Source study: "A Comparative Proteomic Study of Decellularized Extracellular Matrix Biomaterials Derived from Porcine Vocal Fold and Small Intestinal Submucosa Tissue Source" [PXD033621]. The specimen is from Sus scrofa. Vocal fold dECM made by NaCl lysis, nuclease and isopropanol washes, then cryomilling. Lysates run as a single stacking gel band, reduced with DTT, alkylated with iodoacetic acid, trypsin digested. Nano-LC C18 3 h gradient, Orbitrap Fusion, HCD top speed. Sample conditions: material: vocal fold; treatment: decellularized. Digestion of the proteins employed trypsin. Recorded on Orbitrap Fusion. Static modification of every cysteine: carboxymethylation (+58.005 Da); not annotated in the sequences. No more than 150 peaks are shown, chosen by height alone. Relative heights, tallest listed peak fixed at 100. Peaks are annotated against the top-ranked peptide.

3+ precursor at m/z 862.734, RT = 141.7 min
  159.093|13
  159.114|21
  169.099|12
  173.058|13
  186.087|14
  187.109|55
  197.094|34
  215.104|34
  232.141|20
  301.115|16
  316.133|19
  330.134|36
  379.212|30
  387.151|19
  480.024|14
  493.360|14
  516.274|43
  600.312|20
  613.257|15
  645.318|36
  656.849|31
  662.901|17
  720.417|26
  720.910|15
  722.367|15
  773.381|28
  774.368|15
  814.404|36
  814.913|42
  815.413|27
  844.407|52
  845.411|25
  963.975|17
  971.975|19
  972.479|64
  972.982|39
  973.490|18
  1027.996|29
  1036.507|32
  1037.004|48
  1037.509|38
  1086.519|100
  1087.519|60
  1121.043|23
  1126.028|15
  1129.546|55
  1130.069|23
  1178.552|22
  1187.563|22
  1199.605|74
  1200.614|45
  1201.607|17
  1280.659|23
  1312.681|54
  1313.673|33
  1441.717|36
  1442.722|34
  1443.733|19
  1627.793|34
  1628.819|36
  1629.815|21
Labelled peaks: {"1086.519": "y9", "1199.605": "y10", "972.479": "y8", "1087.519": "y9 13C", "187.109": "a2", "1312.681": "y11", "844.407": "y7", "1037.004": "y17^2+ 13C", "1200.614": "y10 13C", "516.274": "y4", "1037.509": "y17^2+ 13C2", "645.318": "y5", "814.404": "y13^2+", "330.134": "b3", "1441.717": "y12", "1627.793": "y13", "197.094": "b2-H2O", "1442.722": "y12 13C", "215.104": "b2", "1036.507": "y17^2+", "656.849": "y11^2+", "379.212": "y3", "1027.996": "y17-NH3^2+", "773.381": "y6", "845.411": "y7 13C", "600.312": "y10^2+", "232.141": "y2", "387.151": "b4", "971.975": "y16^2+", "316.133": "internal WE", "1443.733": "y12 13C2", "973.490": "y8 13C", "301.115": "internal DGQ", "186.087": "internal GQ", "159.093": "imm W", "173.058": "internal DG"}
Leading candidate: [Formyl]-SVDGQEDSIWELLNQAQEHFGR (fairly confident, 85%)
Modifications: formylation on the N-terminus | Chemical formula: C111H164N32O40 | Calculated monoisotopic mass: 2585.1783 Da | Matched intensity: 69% | Bonds covered: 17 of 21